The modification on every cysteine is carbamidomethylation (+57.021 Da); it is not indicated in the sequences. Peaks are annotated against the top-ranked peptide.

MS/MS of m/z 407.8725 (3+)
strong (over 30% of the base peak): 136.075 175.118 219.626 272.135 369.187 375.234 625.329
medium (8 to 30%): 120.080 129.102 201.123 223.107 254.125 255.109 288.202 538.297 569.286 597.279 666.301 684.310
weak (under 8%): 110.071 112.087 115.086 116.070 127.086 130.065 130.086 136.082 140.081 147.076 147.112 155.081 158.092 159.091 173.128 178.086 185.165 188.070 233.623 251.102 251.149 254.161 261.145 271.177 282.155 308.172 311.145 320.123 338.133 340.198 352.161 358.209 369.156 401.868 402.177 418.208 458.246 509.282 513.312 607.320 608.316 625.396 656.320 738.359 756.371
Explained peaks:
- 175.118: y1
- 288.202: y2
- 375.234: y3
- 538.297: y4
- 625.329: y5
- 756.371: y6
- 272.135: b2
- 369.187: b3
- 233.623: b4++
- 597.279: b5
- 684.310: b6
- 158.092: y1-NH3
- 271.177: y2-NH3
- 358.209: y3-NH3
- 607.320: y5-H2O
- 738.359: y6-H2O
- 418.208: y7-H2O++
- 254.125: b2-H2O
- 255.109: b2-NH3
- 352.161: b3-NH3
- 666.301: b6-H2O
- 569.286: a5
- 656.320: a6
- 401.868: prec-H2O+++
- 173.128: internal-SL-CO
- 201.123: internal-SL
- 223.107: internal-SY-CO
- 251.102: internal-SY
- 254.161: internal-RP
- 320.123: internal-SYS-H2O
- 338.133: internal-SYS
- 112.087: immonium R-NH3
- 136.075: immonium Y
Proposed sequence: DRPPMSYSLR (0.99)
Modified residues: none; Theoretical neutral mass: 1220.5972 Da; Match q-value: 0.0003; Observed mass: 1220.596 Da; Order taken from the database: D1-R2

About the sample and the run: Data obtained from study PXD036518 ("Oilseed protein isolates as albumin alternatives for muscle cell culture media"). Sample conditions: organism: Brassica napus; material: rapeseed protein isolate; extract: alkaline extraction, acid precipitation, soluble at pH 7.2, ultrafiltration 3 kDa. Digested with trypsin. The spectra come from Orbitrap Exploris 480, and fragmentation was by HCD.